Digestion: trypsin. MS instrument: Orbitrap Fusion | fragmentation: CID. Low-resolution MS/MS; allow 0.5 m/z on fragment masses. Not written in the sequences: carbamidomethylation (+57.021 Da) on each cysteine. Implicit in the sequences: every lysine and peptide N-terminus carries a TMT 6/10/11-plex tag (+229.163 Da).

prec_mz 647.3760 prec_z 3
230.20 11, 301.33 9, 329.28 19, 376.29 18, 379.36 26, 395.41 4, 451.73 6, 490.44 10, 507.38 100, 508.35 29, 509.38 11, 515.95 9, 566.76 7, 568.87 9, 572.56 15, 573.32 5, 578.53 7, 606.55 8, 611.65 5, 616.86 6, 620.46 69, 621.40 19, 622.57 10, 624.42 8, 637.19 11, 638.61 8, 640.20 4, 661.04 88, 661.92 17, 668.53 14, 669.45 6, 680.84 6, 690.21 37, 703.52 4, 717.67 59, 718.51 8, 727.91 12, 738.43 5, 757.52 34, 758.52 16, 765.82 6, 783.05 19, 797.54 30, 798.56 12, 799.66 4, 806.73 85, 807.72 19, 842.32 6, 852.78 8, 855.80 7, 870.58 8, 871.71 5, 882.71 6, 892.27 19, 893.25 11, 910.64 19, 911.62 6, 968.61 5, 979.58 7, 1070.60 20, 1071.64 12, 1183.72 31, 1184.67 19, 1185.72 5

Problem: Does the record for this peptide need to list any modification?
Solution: None to report.

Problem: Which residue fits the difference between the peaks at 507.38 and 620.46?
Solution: Gap 113.08: leucine or isoleucine (L/I), residue mass 113.08.

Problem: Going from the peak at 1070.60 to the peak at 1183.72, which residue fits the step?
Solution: A residue mass of 113.08, that of leucine or isoleucine (L/I), matches the observed gap of 113.12.

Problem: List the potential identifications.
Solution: VPLEELCLHIMK, probability 99%

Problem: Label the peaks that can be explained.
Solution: 376.29 = y1+, 507.38 = y2+, 620.46 = y3+, 757.52 = y4+, 379.36 = y4++, 870.58 = y5+, 515.95 = y6++, 572.56 = y7++, 637.19 = y8++, 806.73 = y11++, 329.28 = b1+, 668.53 = b4+, 797.54 = b5+, 910.64 = b6+, 1070.60 = b7+, 1183.72 = b8+, 661.04 = b9++, 717.67 = b10++, 783.05 = b11++, 490.44 = y2-NH3+, 301.33 = a1+, 508.35 = y2+ 13C, 621.40 = y3+ 13C, 669.45 = b4+ 13C, 758.52 = y4+ 13C, 798.56 = b5+ 13C, 871.71 = y5+ 13C, 911.62 = b6+ 13C, 1071.64 = b7+ 13C, 1184.67 = b8+ 13C

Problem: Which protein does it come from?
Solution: ATP-dependent RNA helicase DHX29 (DHX29, Q7Z478), residues 1013 to 1024.

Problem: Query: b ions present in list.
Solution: b1, b4, b5, b6, b7, b8, b9, b10 and b11.

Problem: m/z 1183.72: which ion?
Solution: m/z: 1183.72 | Ion: b8+ | Description: the first 8 residues (VPLEELCL), charge 1+